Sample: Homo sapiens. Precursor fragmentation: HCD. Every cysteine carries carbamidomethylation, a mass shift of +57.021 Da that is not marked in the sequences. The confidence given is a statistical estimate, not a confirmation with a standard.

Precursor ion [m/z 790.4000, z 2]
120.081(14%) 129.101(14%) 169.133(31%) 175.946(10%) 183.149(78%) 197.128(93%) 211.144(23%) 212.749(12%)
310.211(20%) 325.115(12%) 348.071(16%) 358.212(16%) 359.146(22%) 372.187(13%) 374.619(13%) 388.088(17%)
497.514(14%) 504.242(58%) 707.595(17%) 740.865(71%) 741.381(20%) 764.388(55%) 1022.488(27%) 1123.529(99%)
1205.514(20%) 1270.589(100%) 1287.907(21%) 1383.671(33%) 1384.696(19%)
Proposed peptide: VPIFTEEFLDQNK
Estimated probability: 99%
Mods: none
Chemical formula: C73H110N16O23
Share of listed intensity explained: 75%
Backbone bonds with an ion: 6 of 12
Source protein: SWI/SNF-related matrix-associated actin-dependent regulator of chromatin subfamily E member 1-related (HMG20B, Q9P0W2)
Order not fixed by the main ion series: T5-E7, F8-L9, D10-K13
Peak identities: {"120.08": "imm. F", "129.10": "y1-18", "169.13": "a2", "183.15": "int. PI-28", "197.13": "b2", "211.14": "int. PI", "310.21": "b3", "358.21": "int. PIF", "372.19": "y3-17", "504.24": "y4", "740.87": "y12^2+", "764.39": "y6", "1123.53": "y9", "1270.59": "y10", "1383.67": "y11"}